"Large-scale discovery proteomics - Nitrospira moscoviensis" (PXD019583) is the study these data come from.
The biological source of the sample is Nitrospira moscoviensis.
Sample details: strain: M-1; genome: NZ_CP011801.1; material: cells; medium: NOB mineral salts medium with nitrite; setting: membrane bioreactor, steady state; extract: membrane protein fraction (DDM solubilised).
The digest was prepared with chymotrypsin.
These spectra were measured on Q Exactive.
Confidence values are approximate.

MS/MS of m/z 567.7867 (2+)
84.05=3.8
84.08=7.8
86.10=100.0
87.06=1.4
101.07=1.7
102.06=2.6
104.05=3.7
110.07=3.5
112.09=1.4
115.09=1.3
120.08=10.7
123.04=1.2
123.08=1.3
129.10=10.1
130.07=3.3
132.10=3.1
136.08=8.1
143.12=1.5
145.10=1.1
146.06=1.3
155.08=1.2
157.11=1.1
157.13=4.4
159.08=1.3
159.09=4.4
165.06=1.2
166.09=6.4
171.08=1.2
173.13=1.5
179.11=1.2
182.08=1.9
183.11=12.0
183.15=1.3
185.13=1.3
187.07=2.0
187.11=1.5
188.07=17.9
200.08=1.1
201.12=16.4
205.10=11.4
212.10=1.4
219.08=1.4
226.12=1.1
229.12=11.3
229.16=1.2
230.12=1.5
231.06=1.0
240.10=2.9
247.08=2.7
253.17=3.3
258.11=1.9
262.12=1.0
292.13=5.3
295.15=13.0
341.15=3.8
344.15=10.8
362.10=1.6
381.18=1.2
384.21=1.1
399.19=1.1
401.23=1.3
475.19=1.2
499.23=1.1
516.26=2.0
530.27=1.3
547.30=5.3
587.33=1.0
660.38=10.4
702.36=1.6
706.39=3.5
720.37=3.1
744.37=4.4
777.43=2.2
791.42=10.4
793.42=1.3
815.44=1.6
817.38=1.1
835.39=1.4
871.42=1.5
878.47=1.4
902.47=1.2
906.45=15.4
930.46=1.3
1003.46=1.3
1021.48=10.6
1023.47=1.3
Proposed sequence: LDDMLRVSW
Match probability: 99%
Modifications: none
Theoretical neutral mass: 1133.5539 Da
Error: +4.3 ppm
Explained intensity: 57%
Neutral mass: 1133.559 Da
Order not fixed by the main ion series: none
Matched peaks: {"imm L/I": 86.10, "a2": 201.12, "y7": 906.45, "y1": 205.10, "b2": 229.12, "b3": 344.15, "y8": 1021.48, "y6": 791.42, "y5": 660.38, "y2": 292.13, "y4": 547.30, "imm W": 159.09, "b6": 744.37, "imm M": 104.05, "internal DM": 247.08, "internal DMLR": 516.26, "internal DDM": 362.10, "internal VS": 187.11, "internal DM-CO": 219.08, "imm R-NH3": 112.09, "y8-H2O": 1003.46, "y4-NH3": 530.27, "internal MLR": 401.23, "b4": 475.19, "internal DD": 231.06}